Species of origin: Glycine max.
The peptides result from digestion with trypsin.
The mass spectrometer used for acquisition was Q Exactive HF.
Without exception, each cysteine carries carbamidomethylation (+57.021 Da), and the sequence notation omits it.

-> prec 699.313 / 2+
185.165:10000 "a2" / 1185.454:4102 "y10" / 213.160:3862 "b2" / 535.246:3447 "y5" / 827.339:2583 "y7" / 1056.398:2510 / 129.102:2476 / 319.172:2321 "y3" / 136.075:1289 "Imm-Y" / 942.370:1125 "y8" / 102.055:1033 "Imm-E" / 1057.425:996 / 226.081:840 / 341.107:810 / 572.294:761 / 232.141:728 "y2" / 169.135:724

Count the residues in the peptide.
Residue count: 12.

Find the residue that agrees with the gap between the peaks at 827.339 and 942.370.
The gap is 115.031, which matches aspartate (D), residue mass 115.027.

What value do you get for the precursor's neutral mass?
The expression (m/z − 1.00728) × 2 evaluates to 1396.611 Da.

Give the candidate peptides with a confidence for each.
LVENDEYSESGR
Conf.: 99%

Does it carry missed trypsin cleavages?
None were missed.

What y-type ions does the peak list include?
y2, y3, y5, y7, y8 and y10.

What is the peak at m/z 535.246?
m/z 535.246 is assigned as y5, that is, the last 5 residues (SESGR), charge 1+.

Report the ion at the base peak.
The annotation at m/z 185.165 is a2, which stands for the first 2 residues (LV), charge 1+, minus CO.